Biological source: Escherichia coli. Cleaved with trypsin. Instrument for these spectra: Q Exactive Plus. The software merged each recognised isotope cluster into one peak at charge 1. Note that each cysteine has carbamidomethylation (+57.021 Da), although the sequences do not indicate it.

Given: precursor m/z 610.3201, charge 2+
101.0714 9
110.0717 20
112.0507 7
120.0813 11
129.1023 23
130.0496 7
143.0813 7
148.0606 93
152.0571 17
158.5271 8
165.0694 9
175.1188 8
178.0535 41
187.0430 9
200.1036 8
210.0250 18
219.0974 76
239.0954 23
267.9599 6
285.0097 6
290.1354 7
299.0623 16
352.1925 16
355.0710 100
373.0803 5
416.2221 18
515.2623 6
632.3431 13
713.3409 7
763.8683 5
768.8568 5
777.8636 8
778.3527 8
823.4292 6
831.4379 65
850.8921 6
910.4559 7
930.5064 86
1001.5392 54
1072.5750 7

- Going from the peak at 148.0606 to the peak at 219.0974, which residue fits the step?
  The residue matching the gap of 71.0368 is alanine (A), residue mass 71.0371.

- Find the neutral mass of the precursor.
  Take the m/z, subtract 1.00728, multiply what remains by 2, and you get 1218.626 Da.

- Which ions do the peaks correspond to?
  y1 (148.0606), y2 (219.0974), y3 (290.1354), b6 (632.3431), b7^2 (352.1925), b8 (831.4379), b8^2 (416.2221), b9 (930.5064), b10 (1001.5392), b11 (1072.5750), y1-H2O (130.0496), internal AA (143.0813), internal AQ (200.1036), internal PFAAQ (515.2623), immonium Q (101.0714), immonium F (120.0813)

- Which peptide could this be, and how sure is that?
  KSTPFAAQVAAE
P(correct): 99%
Other candidates: none